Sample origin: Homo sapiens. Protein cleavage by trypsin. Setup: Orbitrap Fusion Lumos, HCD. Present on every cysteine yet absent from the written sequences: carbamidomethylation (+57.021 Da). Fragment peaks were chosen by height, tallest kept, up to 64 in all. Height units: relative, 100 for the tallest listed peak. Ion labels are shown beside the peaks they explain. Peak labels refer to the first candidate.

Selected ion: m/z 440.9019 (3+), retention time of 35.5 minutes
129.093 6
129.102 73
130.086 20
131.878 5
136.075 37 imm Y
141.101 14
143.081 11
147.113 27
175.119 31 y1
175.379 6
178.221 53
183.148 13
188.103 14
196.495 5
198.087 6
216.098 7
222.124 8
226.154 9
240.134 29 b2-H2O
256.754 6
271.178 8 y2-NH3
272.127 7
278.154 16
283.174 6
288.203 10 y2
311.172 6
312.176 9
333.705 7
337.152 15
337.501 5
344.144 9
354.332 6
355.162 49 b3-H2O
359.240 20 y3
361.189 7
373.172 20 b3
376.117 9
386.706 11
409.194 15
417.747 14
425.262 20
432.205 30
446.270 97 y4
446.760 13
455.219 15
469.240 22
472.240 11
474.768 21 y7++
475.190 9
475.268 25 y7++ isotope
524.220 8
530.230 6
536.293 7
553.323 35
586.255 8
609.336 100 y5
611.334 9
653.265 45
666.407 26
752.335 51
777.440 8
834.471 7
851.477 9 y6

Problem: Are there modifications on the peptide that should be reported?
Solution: Yes, this peptide has a diglycine remnant of ubiquitin on K5.

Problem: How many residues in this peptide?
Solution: 10 residues.

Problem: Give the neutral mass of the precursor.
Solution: Neutral mass = 3 × (m/z − 1.00728) = 1319.684 Da.

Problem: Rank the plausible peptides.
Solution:
* EKDPK[GG]YSALR (0.99)

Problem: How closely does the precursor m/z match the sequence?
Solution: The deviation from the calculated m/z of 440.9017 is +0.4 ppm.

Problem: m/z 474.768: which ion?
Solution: The ion y7++ accounts for m/z 474.768: the last 7 residues (PKYSALR), charge 2+.

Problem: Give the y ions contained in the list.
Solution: y1, y2, y3, y4, y5, y6 and y7.